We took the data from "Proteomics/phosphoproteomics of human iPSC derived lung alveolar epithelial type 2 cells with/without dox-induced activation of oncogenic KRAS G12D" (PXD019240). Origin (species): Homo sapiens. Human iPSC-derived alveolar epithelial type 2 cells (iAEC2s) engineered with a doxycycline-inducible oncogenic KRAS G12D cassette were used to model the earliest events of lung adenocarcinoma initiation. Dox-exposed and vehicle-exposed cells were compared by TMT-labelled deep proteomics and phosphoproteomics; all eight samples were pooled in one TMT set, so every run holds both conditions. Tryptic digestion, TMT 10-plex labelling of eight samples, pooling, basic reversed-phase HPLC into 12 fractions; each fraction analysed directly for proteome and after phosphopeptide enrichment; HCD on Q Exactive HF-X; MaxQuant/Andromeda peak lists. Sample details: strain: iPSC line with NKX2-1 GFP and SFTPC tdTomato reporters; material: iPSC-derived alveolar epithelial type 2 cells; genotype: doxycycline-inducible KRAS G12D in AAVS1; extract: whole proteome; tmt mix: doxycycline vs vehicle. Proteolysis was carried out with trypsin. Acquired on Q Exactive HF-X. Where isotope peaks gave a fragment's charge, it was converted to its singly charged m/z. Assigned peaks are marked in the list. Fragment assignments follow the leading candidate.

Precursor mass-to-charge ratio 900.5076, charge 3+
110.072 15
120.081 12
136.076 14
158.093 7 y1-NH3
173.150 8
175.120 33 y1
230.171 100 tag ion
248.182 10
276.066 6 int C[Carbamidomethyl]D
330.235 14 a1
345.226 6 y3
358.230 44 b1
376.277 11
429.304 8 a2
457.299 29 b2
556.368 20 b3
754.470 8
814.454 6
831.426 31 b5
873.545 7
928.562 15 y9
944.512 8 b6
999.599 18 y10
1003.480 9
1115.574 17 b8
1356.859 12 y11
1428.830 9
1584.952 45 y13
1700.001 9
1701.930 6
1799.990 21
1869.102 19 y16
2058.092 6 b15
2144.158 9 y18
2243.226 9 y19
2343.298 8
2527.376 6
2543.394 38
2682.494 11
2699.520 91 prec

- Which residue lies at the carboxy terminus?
  Arginine (R)

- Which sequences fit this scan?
  [TMT6plex]-QVVC[Carbamidomethyl]DLGNPMK[TMT6plex]AGTQLLAGLR
ID confidence: very high

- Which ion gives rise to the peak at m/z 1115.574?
  m/z 1115.574, ion b8, the first 8 residues (QVVCDLGN), charge 1+.